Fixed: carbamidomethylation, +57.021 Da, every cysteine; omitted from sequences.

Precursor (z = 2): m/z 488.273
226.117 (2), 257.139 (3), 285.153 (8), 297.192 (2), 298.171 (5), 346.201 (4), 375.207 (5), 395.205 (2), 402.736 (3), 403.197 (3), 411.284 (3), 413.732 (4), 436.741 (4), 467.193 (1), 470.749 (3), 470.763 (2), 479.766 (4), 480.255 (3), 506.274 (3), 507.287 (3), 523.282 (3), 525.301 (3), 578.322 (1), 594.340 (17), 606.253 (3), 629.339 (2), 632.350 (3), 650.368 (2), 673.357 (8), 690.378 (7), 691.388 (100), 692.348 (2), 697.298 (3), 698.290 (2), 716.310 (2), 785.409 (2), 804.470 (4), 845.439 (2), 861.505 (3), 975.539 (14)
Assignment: NGLPAKGYR [almost certain, 99%]
Formula: C43H70N14O12
Assigned peaks:
395.205  y3
594.340  y5
691.388  y6
346.201  y6 2+
804.470  y7
402.736  y7 2+
861.505  y8
285.153  b3
506.274  y4-NH3
479.766  prec-NH3 2+
975.539  prec
297.192  int. PAK

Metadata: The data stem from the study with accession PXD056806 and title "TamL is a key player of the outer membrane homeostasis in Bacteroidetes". The sample analysed here came from Flavobacterium johnsoniae. Experimental condition: medium: CYE medium. The proteins had been digested by trypsin. Recorded on timsTOF Pro.